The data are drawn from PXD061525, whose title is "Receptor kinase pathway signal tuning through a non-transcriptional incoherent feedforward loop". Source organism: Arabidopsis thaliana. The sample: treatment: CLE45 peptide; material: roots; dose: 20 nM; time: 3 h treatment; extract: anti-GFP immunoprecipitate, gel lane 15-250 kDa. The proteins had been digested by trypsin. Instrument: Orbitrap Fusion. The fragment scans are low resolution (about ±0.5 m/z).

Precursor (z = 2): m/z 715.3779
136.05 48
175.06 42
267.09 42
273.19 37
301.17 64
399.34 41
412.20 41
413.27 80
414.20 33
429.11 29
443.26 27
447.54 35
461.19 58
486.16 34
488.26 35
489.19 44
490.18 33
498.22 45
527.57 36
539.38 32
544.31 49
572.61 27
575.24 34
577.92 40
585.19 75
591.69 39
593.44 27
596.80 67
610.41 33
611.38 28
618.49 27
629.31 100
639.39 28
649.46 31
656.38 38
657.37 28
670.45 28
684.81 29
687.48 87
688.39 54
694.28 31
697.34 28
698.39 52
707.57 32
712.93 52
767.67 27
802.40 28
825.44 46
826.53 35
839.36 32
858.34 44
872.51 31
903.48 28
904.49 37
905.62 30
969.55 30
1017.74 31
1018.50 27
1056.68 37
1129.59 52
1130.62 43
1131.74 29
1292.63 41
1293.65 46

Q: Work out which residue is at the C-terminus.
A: Lysine [K].

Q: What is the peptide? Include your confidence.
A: HYEVVYLIHEK, almost certain, 99%

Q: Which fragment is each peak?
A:
mz,ion
136.05,imm. Y
273.19,a2
301.17,b2
412.20,b3-H2O
413.27,y3
639.39,y5
802.40,y6
904.49,b7
1129.59,y9
1130.62,y9 isotope
1292.63,y10